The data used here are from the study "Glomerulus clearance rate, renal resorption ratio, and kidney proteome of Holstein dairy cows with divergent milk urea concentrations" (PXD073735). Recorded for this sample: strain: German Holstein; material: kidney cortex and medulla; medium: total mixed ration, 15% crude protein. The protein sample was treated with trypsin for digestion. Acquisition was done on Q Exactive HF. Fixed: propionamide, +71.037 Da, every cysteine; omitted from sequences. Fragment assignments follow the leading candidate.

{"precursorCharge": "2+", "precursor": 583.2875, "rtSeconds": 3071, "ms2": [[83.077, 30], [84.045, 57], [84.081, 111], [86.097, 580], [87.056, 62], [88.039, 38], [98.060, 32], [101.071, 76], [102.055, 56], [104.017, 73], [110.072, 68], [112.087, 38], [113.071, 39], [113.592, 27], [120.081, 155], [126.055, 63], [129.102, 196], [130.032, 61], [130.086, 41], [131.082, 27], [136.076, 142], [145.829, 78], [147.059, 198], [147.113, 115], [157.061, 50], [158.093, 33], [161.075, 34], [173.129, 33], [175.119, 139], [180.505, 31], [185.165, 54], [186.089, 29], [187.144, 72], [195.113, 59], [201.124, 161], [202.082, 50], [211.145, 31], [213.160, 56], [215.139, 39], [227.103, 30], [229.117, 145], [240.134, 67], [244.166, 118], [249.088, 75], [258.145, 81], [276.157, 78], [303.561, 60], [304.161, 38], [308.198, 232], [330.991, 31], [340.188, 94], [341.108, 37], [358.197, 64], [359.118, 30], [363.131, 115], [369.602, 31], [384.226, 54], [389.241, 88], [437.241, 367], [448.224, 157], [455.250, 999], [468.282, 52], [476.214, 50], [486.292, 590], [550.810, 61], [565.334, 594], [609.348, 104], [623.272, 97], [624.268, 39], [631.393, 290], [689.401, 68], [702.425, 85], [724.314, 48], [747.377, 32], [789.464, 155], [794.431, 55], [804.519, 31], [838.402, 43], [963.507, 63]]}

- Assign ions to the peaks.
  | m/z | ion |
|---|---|
| 175.119 | y1 |
| 631.393 | y5 |
| 702.425 | y6 |
| 789.464 | y7 |
| 963.507 | y8 |
| 158.093 | y1-NH3 |
| 86.097 | Imm-L/I |
| 88.039 | Imm-D |
| 112.087 | Imm-R-NH3 |
| 120.081 | Imm-F |

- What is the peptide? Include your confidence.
  SDCSAPVFIR - almost certain

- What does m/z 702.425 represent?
  You are looking at y6 at m/z 702.425, which corresponds to the last 6 residues (APVFIR), charge 1+.

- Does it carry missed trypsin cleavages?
  None.